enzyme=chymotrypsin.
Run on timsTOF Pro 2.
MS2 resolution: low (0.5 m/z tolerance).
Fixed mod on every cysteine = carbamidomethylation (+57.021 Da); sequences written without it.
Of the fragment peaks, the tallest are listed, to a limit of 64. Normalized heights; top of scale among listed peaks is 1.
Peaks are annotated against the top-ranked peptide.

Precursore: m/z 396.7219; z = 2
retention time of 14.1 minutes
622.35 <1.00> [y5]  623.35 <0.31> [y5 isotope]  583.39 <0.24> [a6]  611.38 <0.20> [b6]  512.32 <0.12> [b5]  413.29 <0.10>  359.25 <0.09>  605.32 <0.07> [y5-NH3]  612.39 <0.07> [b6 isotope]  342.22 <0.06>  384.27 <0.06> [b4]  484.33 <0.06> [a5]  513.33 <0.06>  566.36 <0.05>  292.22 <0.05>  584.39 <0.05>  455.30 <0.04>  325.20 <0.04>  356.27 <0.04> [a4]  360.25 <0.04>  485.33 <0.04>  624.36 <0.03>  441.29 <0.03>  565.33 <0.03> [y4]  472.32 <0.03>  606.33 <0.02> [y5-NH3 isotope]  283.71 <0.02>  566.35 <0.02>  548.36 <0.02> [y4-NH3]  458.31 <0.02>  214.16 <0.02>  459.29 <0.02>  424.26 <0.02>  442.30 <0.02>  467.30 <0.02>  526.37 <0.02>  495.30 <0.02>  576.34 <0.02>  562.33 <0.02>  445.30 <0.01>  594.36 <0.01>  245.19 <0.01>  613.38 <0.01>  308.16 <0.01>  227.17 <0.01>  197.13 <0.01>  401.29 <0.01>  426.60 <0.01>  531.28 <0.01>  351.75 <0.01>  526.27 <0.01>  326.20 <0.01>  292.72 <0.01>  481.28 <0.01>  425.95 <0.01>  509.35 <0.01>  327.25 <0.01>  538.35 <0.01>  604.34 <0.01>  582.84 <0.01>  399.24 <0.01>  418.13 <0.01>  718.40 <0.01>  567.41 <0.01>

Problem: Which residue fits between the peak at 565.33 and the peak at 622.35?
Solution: The gap is 57.02, which matches glycine (G), residue mass 57.02.

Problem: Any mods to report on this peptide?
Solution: No.

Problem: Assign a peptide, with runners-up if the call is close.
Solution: GLGRQVY
Confidence in the match: 0.99
Other candidates: none